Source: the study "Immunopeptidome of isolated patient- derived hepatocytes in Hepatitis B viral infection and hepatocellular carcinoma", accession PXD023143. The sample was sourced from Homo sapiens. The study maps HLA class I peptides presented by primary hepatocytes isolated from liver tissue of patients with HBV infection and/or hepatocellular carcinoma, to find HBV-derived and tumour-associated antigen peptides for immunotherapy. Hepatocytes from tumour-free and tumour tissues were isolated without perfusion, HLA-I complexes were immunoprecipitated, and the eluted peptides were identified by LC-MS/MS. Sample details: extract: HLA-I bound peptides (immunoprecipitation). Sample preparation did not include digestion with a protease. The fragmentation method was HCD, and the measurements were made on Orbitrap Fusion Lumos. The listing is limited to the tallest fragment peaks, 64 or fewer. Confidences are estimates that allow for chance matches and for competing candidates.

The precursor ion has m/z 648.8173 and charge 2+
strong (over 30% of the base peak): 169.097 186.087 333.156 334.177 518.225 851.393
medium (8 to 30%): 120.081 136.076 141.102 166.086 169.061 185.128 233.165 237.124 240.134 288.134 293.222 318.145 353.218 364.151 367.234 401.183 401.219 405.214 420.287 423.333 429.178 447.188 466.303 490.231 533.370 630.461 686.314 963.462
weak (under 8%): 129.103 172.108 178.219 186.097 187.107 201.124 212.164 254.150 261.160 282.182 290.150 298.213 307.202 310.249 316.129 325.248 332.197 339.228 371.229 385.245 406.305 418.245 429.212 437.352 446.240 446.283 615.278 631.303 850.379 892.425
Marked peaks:
* 166.086 = y1
* 237.124 = y2
* 334.177 = y3
* 405.214 = y4
* 851.393 = y8
* 186.087 = b2
* 333.156 = b3
* 446.240 = b4
* 892.425 = b8
* 963.462 = b9
* 169.061 = b2-NH3
* 316.129 = b3-NH3
* 429.212 = b4-NH3
* 418.245 = a4
* 141.102 = AP-CO internal
* 169.097 = AP internal
* 233.165 = FL-CO internal
* 240.134 = APA internal
* 261.160 = FL internal
* 318.145 = PGY internal
* 364.151 = YEA internal
* 447.188 = PGYE internal
* 518.225 = PGYEA internal
* 615.278 = PGYEAP internal
* 120.081 = immonium F
* 136.076 = immonium Y
Possible sequences: {"GQFLPGYEAPAF": "99%"}
Mods: none
Mass error: +1.1 ppm
Bonds covered: 7 of 11
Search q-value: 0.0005
Protein's organism: Homo sapiens
Order not shown by the fragments: G1-Q2, P5-E8